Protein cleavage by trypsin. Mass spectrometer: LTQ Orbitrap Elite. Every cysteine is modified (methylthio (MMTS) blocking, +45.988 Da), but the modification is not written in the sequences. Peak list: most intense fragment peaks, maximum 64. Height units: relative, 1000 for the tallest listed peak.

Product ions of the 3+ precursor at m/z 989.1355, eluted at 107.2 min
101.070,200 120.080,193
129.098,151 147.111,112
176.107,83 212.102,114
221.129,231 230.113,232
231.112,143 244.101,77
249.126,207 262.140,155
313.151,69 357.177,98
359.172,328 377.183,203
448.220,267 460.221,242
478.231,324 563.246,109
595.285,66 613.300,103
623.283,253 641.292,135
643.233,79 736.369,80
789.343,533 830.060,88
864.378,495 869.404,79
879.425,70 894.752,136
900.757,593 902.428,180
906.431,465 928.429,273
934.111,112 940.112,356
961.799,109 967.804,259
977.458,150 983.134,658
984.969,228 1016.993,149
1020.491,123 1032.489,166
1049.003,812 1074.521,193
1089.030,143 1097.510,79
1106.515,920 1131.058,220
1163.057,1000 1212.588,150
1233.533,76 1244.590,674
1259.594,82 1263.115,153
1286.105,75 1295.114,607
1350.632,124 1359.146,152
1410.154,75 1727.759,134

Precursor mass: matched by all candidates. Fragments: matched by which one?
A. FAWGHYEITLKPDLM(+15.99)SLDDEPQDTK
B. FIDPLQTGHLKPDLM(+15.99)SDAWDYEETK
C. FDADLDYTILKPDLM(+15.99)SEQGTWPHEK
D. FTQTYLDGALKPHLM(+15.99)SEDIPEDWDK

D
Matched ions (b and y): 3 for A, 3 for B, 2 for C and 27 for D.

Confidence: 99%
Peak annotations:
1163.06 → y20^2
1106.52 → y19^2
1049.00 → y18^2
1244.59 → y21^2
983.13 → precursor-H2O^3
1295.11 → y22^2
789.34 → y6
864.38 → y14^2
906.43 → y23^3
940.11 → y24^3
359.17 → b3-H2O
478.23 → b4
928.43 → y15^2
448.22 → y3
967.80 → precursor-CH4SO^3
623.28 → b5-H2O
460.22 → b4-H2O
230.11 → int TQ
221.13 → a2
984.97 → y16^2
1131.06 → y20-CH4SO^2
249.13 → b2
377.18 → b3
101.07 → imm(Q)
1074.52 → y19-CH4SO^2
120.08 → imm(F)
902.43 → y7
1032.49 → b18^2
262.14 → y2
1263.12 → y22-CH4SO^2
1359.15 → y23^2
1212.59 → y21-CH4SO^2
1089.03 → b19^2
231.11 → b2-H2O
641.29 → b5
1727.76 → y14
1350.63 → y23-NH3^2
1020.49 → y17^2
212.10 → int TQ-H2O
147.11 → y1
563.25 → y4
613.30 → a5
357.18 → int LDGA
1259.59 → b22^2
736.37 → b6-H2O
643.23 → int PEDWD
869.40 → b7
1097.51 → y19-H2O^2
1233.53 → y10
1410.15 → b24^2
1286.11 → y22-H2O^2